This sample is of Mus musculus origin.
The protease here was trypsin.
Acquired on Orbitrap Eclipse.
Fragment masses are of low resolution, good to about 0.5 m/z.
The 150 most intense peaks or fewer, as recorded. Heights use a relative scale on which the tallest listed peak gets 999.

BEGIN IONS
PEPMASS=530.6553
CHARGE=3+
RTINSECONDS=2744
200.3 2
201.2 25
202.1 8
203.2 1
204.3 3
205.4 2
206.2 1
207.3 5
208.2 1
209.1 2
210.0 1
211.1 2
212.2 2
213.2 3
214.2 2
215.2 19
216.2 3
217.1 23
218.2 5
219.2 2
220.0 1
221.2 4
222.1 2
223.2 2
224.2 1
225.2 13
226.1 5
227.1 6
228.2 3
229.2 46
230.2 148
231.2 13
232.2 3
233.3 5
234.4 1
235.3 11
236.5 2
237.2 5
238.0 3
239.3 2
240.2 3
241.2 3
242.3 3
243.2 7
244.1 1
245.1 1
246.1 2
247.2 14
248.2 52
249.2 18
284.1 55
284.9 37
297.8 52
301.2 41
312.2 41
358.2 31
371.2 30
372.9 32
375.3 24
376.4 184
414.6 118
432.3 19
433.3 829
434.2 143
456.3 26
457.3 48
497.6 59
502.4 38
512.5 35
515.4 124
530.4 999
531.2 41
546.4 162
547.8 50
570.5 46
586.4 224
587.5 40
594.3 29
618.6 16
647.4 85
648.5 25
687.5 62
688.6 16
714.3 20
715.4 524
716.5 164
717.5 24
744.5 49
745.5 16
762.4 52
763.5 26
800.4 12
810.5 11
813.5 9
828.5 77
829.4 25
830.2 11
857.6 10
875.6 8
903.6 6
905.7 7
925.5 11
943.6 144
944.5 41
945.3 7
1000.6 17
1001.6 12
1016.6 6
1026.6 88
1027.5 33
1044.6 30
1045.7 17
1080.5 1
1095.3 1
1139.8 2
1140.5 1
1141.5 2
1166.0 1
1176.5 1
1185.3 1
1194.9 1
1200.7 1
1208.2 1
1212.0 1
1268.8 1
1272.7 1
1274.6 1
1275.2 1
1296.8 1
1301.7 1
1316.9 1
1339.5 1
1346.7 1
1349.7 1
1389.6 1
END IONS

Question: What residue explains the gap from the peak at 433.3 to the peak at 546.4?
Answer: Peak-to-peak difference 113.1; matches leucine or isoleucine (L/I), residue mass 113.1.

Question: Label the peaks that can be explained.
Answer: 376.4 is y1 +K[+229.1629], 433.3 is y2 +G, 546.4 is y3 +L, 647.4 is y4 +T, 762.4 is y5 +D, 301.2 is b1 +[+229.1629]-A, 515.4 is b3 +LT, 586.4 is b4 +A, 715.4 is b5 +E, 828.5 is b6 +L, 414.6 is b6²⁺, 943.6 is b7 +D, 1044.6 is b8 +T, 744.5 is y5-H2O, 1026.6 is b8-H2O, 570.5 is b9-H2O²⁺, 434.2 is y2 iso1, 587.5 is b4 iso1, 648.5 is y4 iso1, 716.5 is b5 iso1, 745.5 is y5-H2O iso1, 763.5 is y5 iso1, 829.4 is b6 iso1, 944.5 is b7 iso1, 1027.5 is b8-H2O iso1, 1045.7 is b8 iso1

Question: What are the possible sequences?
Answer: [+229.1629]-ALTAELDTLGK[+229.1629]
Assignment confidence: firm

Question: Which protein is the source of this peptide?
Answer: 17-beta-hydroxysteroid dehydrogenase 13 (Hsd17b13, Q8VCR2), residues 198 to 208.

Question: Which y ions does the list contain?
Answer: y1, y2, y3, y4 and y5.